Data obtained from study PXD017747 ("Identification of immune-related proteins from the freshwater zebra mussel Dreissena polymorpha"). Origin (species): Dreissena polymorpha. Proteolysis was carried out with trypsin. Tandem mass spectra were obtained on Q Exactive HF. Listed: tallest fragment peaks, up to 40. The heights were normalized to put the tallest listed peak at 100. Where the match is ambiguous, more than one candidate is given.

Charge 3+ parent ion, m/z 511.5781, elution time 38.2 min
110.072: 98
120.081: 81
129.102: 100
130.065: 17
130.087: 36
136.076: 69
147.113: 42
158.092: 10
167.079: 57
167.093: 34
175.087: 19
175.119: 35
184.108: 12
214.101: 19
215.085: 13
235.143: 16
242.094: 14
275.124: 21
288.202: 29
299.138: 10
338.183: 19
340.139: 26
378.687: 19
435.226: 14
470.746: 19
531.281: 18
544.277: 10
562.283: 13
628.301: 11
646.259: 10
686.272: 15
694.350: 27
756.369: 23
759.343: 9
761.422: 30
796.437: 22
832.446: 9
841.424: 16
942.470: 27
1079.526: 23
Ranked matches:
#1 QMEGFALH(+57.02)EGTGAK, possible, 40%
Precursor neutral mass: 1531.712 Da
Annotation:
mz,ion
110.072,immonium H
120.081,immonium F
129.102,y1-H2O
130.087,y1-NH3
147.113,y1
242.094,b2-H2O
378.687,y7^2+
435.226,y8^2+
470.746,y9^2+
544.277,y10^2+
562.283,y6
628.301,y12-H2O^2+
646.259,b6-H2O
756.369,y7
759.343,b7-H2O